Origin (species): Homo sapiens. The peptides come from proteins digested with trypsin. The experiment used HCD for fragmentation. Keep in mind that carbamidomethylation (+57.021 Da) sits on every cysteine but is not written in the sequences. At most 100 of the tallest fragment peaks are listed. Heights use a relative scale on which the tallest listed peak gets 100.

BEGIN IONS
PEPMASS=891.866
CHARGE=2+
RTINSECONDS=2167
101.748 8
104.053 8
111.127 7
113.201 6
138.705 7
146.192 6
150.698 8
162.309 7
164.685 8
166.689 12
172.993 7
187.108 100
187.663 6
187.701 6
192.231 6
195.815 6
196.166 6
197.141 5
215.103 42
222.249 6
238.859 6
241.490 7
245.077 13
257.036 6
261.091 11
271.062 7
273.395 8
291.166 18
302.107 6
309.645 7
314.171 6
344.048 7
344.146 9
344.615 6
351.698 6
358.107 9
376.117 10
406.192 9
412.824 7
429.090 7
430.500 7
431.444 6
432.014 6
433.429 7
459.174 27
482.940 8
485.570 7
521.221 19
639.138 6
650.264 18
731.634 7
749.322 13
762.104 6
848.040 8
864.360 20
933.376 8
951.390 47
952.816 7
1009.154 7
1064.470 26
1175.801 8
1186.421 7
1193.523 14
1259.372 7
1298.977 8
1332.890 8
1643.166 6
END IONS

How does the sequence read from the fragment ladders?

The precursor is at m/z 891.866, its charge is 2+, and its neutral mass is 1781.717 Da.

From a start of water plus a proton (19.018), the y ions read from the C-terminal end:
y? 291.166: +272.148 = an unresolved gap
y? 406.192: +115.026 = D
y? 521.221: +115.029 = D
y? 650.264: +129.043 = E
y? 749.322: +99.058 = V
y? 864.360: +115.038 = D
y? 951.390: +87.030 = S
y? 1064.470: +113.080 = L/I
y? 1193.523: +129.053 = E
From: last y ion; to: whole peptide (MH+); difference: 589.20 = an unresolved gap

Reading from the N-terminal end, the b series starts at a proton (1.007):
b2 215.103: +214.096 = possibly D + V (order not shown)
b3 344.146: +129.043 = E
b4 459.174: +115.028 = D

Between the cleavages of b 459.174 and y 1193.523, by the precursor mass: 131.04 = M

These steps get as far as {214.096}EDMELSDVEDD{272.148}, leaving the gaps open. I and L are not distinguished.

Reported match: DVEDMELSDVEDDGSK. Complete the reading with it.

The gap of 214.096 is DV, calculated 214.095.
The gap of 272.148 is GSK, calculated 272.148.
Peptide mass: 1781.715 Da (calculated).

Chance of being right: 99%
Peak identities: 104.053 imm M; 187.108 a2; 215.103 b2; 245.077 internal ED; 261.091 internal ME; 291.166 y3; 344.146 b3; 358.107 internal EDM-H2O; 376.117 internal EDM; 406.192 y4; 459.174 b4; 521.221 y5; 650.264 y6; 749.322 y7; 864.360 y8; 933.376 y9-H2O; 951.390 y9; 1064.470 y10; 1193.523 y11